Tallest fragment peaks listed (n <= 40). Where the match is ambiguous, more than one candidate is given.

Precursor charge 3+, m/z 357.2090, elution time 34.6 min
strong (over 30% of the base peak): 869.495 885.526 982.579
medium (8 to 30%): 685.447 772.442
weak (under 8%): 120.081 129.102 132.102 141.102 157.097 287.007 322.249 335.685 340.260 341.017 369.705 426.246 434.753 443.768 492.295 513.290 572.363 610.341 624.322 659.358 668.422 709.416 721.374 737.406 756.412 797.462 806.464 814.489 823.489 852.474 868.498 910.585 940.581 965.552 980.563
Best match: SPAERRQLL
Chance of being right: 99%
Could also be: none
Chemical formula: C45H80N16O14
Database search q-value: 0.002
Species: Homo sapiens
Stretches of unproven order: R5-L8
Ions assigned:
982.579	y8
885.526	y7
685.447	y5
814.489	y6
965.552	y8-NH3
157.097	a2
868.498	y7-NH3
132.102	y1
610.341	int PAERR
797.462	y6-NH3
513.290	int AERR
668.422	y5-NH3
434.753	y7-NH3++

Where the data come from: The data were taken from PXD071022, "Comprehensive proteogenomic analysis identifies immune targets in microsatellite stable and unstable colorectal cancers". The material is from Homo sapiens. Experimental condition: material: primary tumor tissue (colon); clinical group: colorectal adenocarcinoma; extract: HLA class I peptides (W6/32 immunoprecipitation). No protease step here; the peptides were measured undigested. Data were collected on Orbitrap Ascend.